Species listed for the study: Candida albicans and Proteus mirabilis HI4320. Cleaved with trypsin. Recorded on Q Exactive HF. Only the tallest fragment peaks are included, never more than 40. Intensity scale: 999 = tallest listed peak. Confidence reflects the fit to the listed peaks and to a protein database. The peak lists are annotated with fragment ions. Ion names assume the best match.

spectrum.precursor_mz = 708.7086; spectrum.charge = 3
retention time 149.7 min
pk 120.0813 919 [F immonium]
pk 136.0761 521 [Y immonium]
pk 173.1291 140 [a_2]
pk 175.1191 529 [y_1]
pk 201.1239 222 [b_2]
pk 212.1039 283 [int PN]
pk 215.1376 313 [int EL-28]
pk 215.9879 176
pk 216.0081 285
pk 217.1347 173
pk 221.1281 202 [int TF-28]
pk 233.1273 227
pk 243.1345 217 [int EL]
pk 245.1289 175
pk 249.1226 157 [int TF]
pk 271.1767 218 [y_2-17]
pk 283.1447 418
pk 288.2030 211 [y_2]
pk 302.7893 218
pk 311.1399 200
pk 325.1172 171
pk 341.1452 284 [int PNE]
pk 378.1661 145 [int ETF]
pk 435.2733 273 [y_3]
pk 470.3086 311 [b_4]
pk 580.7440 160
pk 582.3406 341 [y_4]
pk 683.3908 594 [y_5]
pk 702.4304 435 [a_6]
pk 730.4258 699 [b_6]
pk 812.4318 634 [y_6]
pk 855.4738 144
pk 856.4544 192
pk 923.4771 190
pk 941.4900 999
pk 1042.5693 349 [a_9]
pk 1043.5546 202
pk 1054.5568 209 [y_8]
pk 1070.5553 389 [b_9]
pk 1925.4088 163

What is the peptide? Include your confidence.
LSIRPYPNELEETFFLR (prob. 0.99)

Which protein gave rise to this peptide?
Acyl-CoA synthetase/acetyltransferase (PMI0398, B4EUX9, Proteus mirabilis), residues 705 to 721.